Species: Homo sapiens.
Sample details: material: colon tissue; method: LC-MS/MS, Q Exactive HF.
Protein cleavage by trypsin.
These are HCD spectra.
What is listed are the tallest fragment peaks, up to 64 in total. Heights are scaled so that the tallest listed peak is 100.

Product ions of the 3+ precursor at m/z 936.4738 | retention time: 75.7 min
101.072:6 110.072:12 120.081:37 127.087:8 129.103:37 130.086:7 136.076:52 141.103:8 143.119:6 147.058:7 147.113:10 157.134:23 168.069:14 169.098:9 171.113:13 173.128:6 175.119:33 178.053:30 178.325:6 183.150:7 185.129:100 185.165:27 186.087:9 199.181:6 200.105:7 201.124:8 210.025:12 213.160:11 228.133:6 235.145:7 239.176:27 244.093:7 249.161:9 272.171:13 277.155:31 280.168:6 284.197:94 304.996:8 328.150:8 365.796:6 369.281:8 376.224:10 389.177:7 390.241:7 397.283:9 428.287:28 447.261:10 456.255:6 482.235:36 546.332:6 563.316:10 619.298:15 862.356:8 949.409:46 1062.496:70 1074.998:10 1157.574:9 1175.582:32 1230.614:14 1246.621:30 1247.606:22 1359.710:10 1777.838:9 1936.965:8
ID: IAVLYVGEGQSNSELAILSNEHGSYR as its M+1 isotope, moderate, 65% or IAVLYVGEGQSN[Deamidated]SELAILSNEHGSYR, very low, 20%
From protein: Tuberin (TSC2, P49815); Position in protein: 1545-1570; Measured neutral mass: 2806.400 Da (M+1 peak)
Ion assignments under the best match: 175.119 y(1), 482.235 y(4), 619.298 y(5), 949.409 y(8), 1062.496 y(9), 1175.582 y(10), 1246.621 y(11), 1359.710 y(12), 185.129 b(2), 284.197 b(3), 397.283 b(4), 1157.574 y(10)-H2O, 157.134 a(2), 143.119 internal-AV-CO, 171.113 internal-AV, 173.128 internal-LS-CO, 185.165 internal-VL-CO, 186.087 internal-GQ, 201.124 internal-LS, 213.160 internal-VL, 244.093 internal-NE, 249.161 internal-LY-CO, 277.155 internal-LY, 376.224 internal-VLY, 447.261 internal-AVLY, 101.072 imm(Q), 110.072 imm(H), 136.076 imm(Y)